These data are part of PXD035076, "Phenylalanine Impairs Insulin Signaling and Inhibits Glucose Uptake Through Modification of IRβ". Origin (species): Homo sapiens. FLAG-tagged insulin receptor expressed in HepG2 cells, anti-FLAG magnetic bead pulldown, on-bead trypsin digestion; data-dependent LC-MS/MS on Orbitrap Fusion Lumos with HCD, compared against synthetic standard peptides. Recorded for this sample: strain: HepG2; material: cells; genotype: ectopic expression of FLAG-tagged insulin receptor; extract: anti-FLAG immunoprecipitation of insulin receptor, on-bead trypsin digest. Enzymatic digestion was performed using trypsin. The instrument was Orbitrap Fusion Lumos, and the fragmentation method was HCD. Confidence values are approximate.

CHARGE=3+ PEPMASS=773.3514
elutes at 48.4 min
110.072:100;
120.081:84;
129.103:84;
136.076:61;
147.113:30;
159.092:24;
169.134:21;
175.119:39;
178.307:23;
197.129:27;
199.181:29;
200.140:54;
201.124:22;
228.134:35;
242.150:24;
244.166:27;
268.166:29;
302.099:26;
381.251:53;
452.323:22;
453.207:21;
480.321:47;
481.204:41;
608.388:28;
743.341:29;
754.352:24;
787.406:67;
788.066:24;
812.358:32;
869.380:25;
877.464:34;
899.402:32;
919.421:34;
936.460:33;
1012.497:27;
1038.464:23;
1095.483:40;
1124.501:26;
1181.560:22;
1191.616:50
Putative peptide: DDLHPSFPE(+57.02)VSFFHSEENK
Confidence: very low, 35%
Close rivals: none of these (moderate, 65%)
Measured neutral mass: 2317.032 Da
Labelled peaks:
110.072:100 [Imm-H];
120.081:84 [Imm-F];
129.103:84 [y1-H2O];
136.076:61 [none];
147.113:30 [y1];
159.092:24 [none];
169.134:21 [none];
175.119:39 [none];
178.307:23 [none];
197.129:27 [none];
199.181:29 [none];
200.140:54 [none];
201.124:22 [none];
228.134:35 [none];
242.150:24 [none];
244.166:27 [none];
268.166:29 [none];
302.099:26 [none];
381.251:53 [none];
452.323:22 [none];
453.207:21 [a4];
480.321:47 [none];
481.204:41 [b4];
608.388:28 [none];
743.341:29 [y6];
754.352:24 [none];
787.406:67 [none];
788.066:24 [none];
812.358:32 [b7];
869.380:25 [none];
877.464:34 [none];
899.402:32 [none];
919.421:34 [y15++];
936.460:33 [none];
1012.497:27 [none];
1038.464:23 [none];
1095.483:40 [b9];
1124.501:26 [y9];
1181.560:22 [none];
1191.616:50 [none]